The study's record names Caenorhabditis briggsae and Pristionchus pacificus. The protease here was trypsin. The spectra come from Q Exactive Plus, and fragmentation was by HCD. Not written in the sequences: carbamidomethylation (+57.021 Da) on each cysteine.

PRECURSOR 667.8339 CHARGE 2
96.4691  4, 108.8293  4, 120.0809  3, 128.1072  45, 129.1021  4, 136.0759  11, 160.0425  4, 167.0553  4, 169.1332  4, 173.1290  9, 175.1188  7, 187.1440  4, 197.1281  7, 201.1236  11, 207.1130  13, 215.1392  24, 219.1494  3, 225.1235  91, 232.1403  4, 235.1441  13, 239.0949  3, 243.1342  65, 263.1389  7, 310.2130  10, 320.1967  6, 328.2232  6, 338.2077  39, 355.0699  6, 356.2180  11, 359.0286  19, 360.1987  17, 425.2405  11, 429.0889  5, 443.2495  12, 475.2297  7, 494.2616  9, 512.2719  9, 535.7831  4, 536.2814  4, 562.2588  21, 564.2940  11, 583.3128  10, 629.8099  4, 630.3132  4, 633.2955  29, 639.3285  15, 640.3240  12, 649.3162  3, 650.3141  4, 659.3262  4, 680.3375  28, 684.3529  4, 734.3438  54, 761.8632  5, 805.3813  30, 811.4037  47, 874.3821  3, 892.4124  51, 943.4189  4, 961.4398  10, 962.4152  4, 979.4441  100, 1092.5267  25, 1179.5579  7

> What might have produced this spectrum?
[Acetyl]-LSISSATASDQGR
Match probability: 0.85
Also possible: anything else - 0.15

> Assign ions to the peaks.
- a1, 128.1072
- internal SI-CO, 173.1290
- y1, 175.1188
- internal SI, 201.1236
- a2, 215.1392
- b2-H2O, 225.1235
- y2, 232.1403
- b2, 243.1342
- a3, 328.2232
- b3-H2O, 338.2077
- b3, 356.2180
- y3, 360.1987
- b4-H2O, 425.2405
- b4, 443.2495
- y4, 475.2297
- b5-H2O, 512.2719
- y5, 562.2588
- b6-H2O, 583.3128
- y6, 633.2955
- b7-H2O, 684.3529
- y7, 734.3438
- y8, 805.3813
- y9, 892.4124
- y10-H2O, 961.4398
- y10-NH3, 962.4152
- y10, 979.4441
- y11, 1092.5267
- y12, 1179.5579

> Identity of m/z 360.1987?
m/z: 360.1987 | Ion: y3 | Description: the last 3 residues (QGR), charge 1+

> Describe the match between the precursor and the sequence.
The theoretical value, m/z 667.8310, yields a relative error of +4.4 ppm.